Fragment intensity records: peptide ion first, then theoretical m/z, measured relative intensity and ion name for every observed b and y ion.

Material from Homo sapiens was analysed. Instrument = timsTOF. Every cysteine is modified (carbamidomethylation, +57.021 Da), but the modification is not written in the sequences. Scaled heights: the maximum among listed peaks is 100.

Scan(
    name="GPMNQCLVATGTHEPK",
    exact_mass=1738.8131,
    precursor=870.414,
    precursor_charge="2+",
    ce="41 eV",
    ms2=[(400.165, 88.8, "b4"), (528.224, 100.0, "b5"), (668.336, 47.4, "y6"), (801.338, 65.5, "b7"), (939.489, 74.1, "y9")]
)

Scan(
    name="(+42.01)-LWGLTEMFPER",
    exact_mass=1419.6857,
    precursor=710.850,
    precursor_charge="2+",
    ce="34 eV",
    ms2=[(342.181, 19.8, "b2"), (399.203, 35.5, "b3"), (401.214, 48.7, "y3"), (512.287, 41.1, "b4"), (548.283, 85.3, "y4"), (613.334, 34.0, "b5"), (679.323, 62.5, "y5"), (742.377, 54.8, "b6"), (808.366, 54.3, "y6"), (909.413, 100.0, "y7"), (1022.498, 36.0, "y8"), (1079.519, 24.4, "y9"), (1265.598, 25.9, "y10")]
)

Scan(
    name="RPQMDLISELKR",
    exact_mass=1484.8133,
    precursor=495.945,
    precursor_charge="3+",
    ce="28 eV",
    ms2=[(208.653, 9.9, "y3^2"), (254.161, 9.1, "b2"), (303.214, 7.5, "y2"), (314.647, 6.1, "b5^2"), (316.690, 11.5, "y5^2"), (371.189, 5.4, "b6^2"), (373.232, 9.3, "y6^2"), (382.220, 9.1, "b3"), (416.298, 19.1, "y3"), (429.774, 4.2, "y7^2"), (471.247, 7.9, "b8^2"), (487.287, 4.0, "y8^2"), (513.260, 5.0, "b4"), (545.341, 17.8, "y4"), (552.808, 5.0, "y9^2"), (628.287, 54.8, "b5"), (632.373, 100.0, "y5"), (665.363, 4.9, "y11^2"), (741.371, 63.4, "b6"), (745.457, 26.7, "y6"), (854.455, 7.5, "b7"), (858.541, 4.2, "y7"), (941.487, 1.9, "b8"), (973.568, 3.4, "y8"), (1070.530, 1.6, "b9"), (1104.608, 6.2, "y9"), (1183.614, 2.3, "b10"), (1329.719, 2.3, "y11")]
)

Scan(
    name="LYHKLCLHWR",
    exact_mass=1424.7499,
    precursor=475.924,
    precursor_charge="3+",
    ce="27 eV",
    ms2=[(414.214, 96.6, "b3"), (498.257, 58.3, "y3"), (506.779, 100.0, "y7^2"), (575.309, 65.1, "y8^2"), (626.326, 23.4, "b9^2"), (656.840, 49.8, "y9^2"), (771.372, 61.7, "y5"), (1012.551, 49.3, "y7")]
)

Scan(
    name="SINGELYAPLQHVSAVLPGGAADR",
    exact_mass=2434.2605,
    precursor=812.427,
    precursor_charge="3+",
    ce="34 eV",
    ms2=[(201.123, 15.1, "b2"), (315.166, 18.9, "b3"), (322.162, 21.9, "y7^2"), (372.188, 21.9, "b4"), (378.704, 27.5, "y8^2"), (489.242, 12.8, "y5"), (501.230, 52.5, "b5"), (546.263, 17.9, "y6"), (556.807, 25.0, "y12^2"), (614.314, 53.8, "b6"), (625.336, 17.7, "y13^2"), (643.316, 100.0, "y7"), (662.338, 12.2, "b12^2"), (689.365, 16.6, "y14^2"), (711.872, 22.3, "b13^2"), (755.388, 15.3, "b14^2"), (756.400, 25.0, "y8"), (777.378, 12.4, "b7"), (790.907, 27.5, "b15^2"), (794.434, 36.1, "y16^2"), (829.952, 83.8, "y17^2"), (840.441, 26.9, "b16^2"), (848.415, 30.2, "b8"), (855.468, 17.2, "y9"), (896.983, 31.7, "b17^2"), (911.484, 40.1, "y18^2"), (926.505, 8.8, "y10"), (945.510, 16.0, "b18^2"), (968.026, 39.5, "y19^2"), (1013.537, 32.3, "y11"), (1032.547, 31.7, "y20^2"), (1061.058, 30.2, "y21^2"), (1112.606, 19.8, "y12"), (1118.079, 39.7, "y22^2"), (1249.665, 11.3, "y13"), (1422.738, 5.0, "b13")]
)

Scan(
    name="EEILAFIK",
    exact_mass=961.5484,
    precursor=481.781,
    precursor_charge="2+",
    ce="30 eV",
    ms2=[(259.092, 41.0, "b2"), (260.197, 24.9, "y2"), (407.265, 39.9, "y3"), (478.302, 100.0, "y4"), (591.386, 28.9, "y5"), (704.471, 16.8, "y6"), (833.513, 22.8, "y7")]
)

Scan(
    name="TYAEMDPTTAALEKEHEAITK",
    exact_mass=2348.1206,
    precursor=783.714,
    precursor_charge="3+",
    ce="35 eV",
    ms2=[(265.118, 81.1, "b2"), (336.155, 100.0, "b3"), (432.282, 49.2, "y4"), (465.198, 22.0, "b4"), (711.265, 59.9, "b6"), (819.938, 73.5, "y15^2"), (827.426, 46.2, "y7"), (877.452, 34.1, "y16^2"), (894.909, 81.1, "b16^2"), (942.972, 93.2, "y17^2"), (1007.494, 71.2, "y18^2"), (1043.012, 40.9, "y19^2")]
)

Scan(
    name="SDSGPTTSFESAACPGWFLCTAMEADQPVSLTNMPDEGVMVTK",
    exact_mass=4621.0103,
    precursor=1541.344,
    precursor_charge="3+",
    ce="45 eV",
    ms2=[(248.160, 71.2, "y2"), (859.429, 85.6, "y16^2"), (880.368, 20.1, "b9"), (975.482, 39.6, "y9"), (1009.411, 61.1, "b10"), (1016.490, 61.1, "y19^2"), (1081.011, 100.0, "y20^2"), (1106.522, 34.5, "y10"), (1146.531, 36.0, "y21^2"), (1167.480, 38.8, "b12"), (1182.050, 53.2, "y22^2"), (1238.517, 44.6, "b13"), (1321.613, 25.9, "y12"), (1369.131, 84.2, "y25^2"), (1398.548, 64.0, "b14"), (1442.665, 25.2, "y26^2"), (1521.729, 43.9, "y14"), (1612.742, 27.3, "y29^2")]
)

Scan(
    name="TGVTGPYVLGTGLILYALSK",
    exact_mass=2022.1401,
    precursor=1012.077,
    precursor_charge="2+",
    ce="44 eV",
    ms2=[(359.193, 56.0, "b4"), (416.214, 100.0, "b5"), (418.266, 27.3, "y4"), (513.267, 46.0, "b6"), (581.329, 48.7, "y5"), (676.330, 65.3, "b7"), (694.413, 36.0, "y6"), (775.398, 83.3, "b8"), (807.497, 89.4, "y7"), (888.483, 67.3, "b9"), (945.504, 52.7, "b10"), (977.603, 50.7, "y9"), (1046.552, 86.7, "b11"), (1078.651, 50.0, "y10"), (1103.573, 24.7, "b12"), (1135.672, 55.3, "y11"), (1248.756, 82.0, "y12"), (1329.741, 32.7, "b14"), (1347.825, 46.7, "y13"), (1442.825, 49.3, "b15"), (1510.888, 62.6, "y14"), (1676.926, 28.0, "b17")]
)

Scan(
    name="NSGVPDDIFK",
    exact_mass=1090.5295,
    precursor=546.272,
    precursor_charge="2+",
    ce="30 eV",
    ms2=[(202.082, 14.7, "b2"), (259.104, 9.7, "b3"), (294.181, 17.3, "y2"), (358.172, 8.0, "b4"), (455.225, 14.7, "b5"), (522.292, 14.8, "y4"), (637.319, 26.2, "y5"), (734.372, 100.0, "y6"), (798.363, 12.3, "b8"), (833.440, 11.5, "y7"), (890.462, 14.2, "y8"), (977.494, 12.5, "y9")]
)

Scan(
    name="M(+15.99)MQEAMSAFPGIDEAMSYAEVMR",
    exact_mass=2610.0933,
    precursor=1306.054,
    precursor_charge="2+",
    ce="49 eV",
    ms2=[(405.228, 63.9, "y3"), (534.270, 100.0, "y4"), (536.184, 90.3, "b4"), (605.308, 69.4, "y5"), (738.262, 97.2, "b6"), (896.331, 40.3, "b8"), (1043.400, 54.2, "b9"), (1057.480, 77.8, "y9"), (1310.558, 65.3, "b12"), (1568.708, 62.5, "y14")]
)